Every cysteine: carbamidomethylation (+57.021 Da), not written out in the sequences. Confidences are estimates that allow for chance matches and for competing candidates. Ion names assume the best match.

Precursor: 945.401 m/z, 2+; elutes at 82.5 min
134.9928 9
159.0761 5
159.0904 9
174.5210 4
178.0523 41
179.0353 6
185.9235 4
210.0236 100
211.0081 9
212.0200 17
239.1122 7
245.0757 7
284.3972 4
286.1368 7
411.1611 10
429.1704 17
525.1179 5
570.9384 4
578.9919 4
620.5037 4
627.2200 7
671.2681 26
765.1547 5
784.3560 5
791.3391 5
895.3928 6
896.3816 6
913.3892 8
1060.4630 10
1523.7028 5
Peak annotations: 159.09 imm(W) | 286.14 b(3) | 411.16 y(4)-H2O | 429.17 y(4) | 627.22 b(6)-NH3 | 671.27 y(6) | 784.36 y(7) | 791.34 b(13)-NH3^2 | 895.39 y(8)-H2O | 913.39 y(8) | 1060.46 y(9)
Assignment: LGDEDNWFEINQHTGD 90%
PTMs: none | Elemental formula: C81H112N22O31 | Backbone bonds with an ion: 6 of 15 | Protein's organism: Homo sapiens | Peptide ends: one end was not made by the enzyme

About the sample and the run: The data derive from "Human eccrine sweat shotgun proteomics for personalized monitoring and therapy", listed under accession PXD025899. The biological source of the sample is Homo sapiens. Sample details: run type: pooled QC. Enzyme: trypsin. Instrument used: Q Exactive Plus. Fragmentation used: HCD.